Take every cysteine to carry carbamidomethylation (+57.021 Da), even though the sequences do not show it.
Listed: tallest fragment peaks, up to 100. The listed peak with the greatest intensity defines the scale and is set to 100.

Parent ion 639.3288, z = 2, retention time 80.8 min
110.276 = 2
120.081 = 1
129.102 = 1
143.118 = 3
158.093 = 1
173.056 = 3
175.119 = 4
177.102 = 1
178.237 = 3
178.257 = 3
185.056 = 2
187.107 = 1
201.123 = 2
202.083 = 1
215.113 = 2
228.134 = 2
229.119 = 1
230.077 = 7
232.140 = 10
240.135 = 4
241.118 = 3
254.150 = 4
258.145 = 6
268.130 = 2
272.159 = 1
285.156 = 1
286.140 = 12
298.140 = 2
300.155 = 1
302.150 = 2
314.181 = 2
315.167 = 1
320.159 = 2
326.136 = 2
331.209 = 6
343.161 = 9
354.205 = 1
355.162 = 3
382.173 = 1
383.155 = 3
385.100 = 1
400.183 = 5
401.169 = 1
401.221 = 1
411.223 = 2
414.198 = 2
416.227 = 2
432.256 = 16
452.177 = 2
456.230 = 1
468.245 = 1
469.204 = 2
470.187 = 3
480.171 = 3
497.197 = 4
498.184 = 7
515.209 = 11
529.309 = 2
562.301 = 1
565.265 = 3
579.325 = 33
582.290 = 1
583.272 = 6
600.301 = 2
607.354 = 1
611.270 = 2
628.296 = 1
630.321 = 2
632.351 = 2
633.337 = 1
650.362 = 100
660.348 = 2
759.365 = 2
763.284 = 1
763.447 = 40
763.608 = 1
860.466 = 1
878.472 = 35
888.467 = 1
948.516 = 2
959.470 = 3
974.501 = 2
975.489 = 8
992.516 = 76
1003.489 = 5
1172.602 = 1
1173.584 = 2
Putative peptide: DGINDIAFTVGR, probability 99%
Modified residues: none; Chemical formula: C55H88N16O19; Error: +1.5 ppm; Share of listed intensity explained: 83%
Identified fragments: 175.119 y_1 | 232.140 y_2 | 331.209 y_3 | 432.256 y_4 | 579.325 y_5 | 650.362 y_6 | 763.447 y_7 | 878.472 y_8 | 992.516 y_9 | 173.056 b_2 | 286.140 b_3 | 400.183 b_4 | 515.209 b_5 | 628.296 b_6 | 158.093 y_1-NH3 | 215.113 y_2-NH3 | 314.181 y_3-NH3 | 562.301 y_5-NH3 | 632.351 y_6-H2O | 633.337 y_6-NH3 | 860.466 y_8-H2O | 974.501 y_9-H2O | 975.489 y_9-NH3 | 268.130 b_3-H2O | 382.173 b_4-H2O | 383.155 b_4-NH3 | 497.197 b_5-H2O | 498.184 b_5-NH3 | 611.270 b_6-NH3 | 258.145 a_3 | 600.301 a_6 | 630.321 parent-H2O²⁺ | 201.123 int. TV | 202.083 int. ND-CO | 228.134 int. IN | 229.119 int. DI | 230.077 int. ND | 285.156 int. GIN | 300.155 int. DIA | 302.150 int. AFT-H2O | 320.159 int. AFT | 343.161 int. IND | 414.198 int. NDIA | 120.081 imm. F

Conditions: organism=Moorella thermoacetica ATCC 39073. The sample: strain: ATCC 39073. Digested with trypsin. Instrument used: Orbitrap Fusion Lumos. Fragmentation used: HCD.